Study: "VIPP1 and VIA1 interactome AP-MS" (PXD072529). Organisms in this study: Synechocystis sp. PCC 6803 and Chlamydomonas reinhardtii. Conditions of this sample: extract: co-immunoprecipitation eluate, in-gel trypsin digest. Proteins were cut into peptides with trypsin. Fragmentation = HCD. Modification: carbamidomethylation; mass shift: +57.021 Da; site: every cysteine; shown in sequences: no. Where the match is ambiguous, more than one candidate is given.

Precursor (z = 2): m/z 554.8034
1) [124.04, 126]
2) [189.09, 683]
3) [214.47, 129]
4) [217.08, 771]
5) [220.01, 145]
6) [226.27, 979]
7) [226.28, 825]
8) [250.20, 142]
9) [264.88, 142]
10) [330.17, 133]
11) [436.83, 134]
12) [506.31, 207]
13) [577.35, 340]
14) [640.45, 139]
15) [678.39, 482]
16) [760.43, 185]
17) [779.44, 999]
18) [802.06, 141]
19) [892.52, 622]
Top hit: SELTTAFIAR, probability 0.99
Modified residues: none | Elemental formula: C49H81N13O16 | Mass error: -0.2 ppm | Share of listed intensity explained: 58% | Cleavages seen: 5 of 9 | Protein's organism: Chlamydomonas reinhardtii
Annotated peaks:
- 779.44: y(7)
- 217.08: b(2)
- 189.09: a(2)
- 892.52: y(8)
- 678.39: y(6)
- 577.35: y(5)
- 506.31: y(4)
- 330.17: b(3)